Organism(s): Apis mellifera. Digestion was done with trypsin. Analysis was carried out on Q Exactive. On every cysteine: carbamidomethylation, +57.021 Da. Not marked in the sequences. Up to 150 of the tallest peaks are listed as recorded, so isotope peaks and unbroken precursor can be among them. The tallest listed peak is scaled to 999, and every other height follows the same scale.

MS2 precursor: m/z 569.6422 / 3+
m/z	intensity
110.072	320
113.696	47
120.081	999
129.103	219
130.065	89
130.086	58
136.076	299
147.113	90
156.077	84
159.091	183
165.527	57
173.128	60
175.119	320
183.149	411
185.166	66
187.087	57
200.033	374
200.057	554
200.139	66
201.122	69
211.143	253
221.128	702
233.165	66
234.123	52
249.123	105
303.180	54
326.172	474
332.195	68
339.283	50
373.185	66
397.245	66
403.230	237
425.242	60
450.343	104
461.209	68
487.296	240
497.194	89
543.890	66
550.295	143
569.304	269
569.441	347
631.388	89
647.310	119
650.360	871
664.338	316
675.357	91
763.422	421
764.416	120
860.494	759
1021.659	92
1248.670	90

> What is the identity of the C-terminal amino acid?
Lysine (K).

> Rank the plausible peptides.
TFPLDVGTIVNFAGQK (99%)

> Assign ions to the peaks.
F immonium: 120.081
y(1)-H2O: 129.103
y(1)-NH3: 130.086
y(1): 147.113
a(2): 221.128
b(2): 249.123
int PLD: 326.172
y(3): 332.195
y(4): 403.230
int PLDV: 425.242
y(5): 550.295
y(6)-NH3: 647.310
y(6): 664.338
y(7): 763.422
y(12): 1248.670

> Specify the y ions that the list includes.
y1, y3, y4, y5, y6, y7 and y12.

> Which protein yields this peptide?
Prolyl endopeptidase (LOC411896, A0A7M7R5V3), residues 432 to 447.

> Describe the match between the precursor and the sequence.
Using the theoretical m/z of 569.6419, one obtains an error of +0.5 ppm.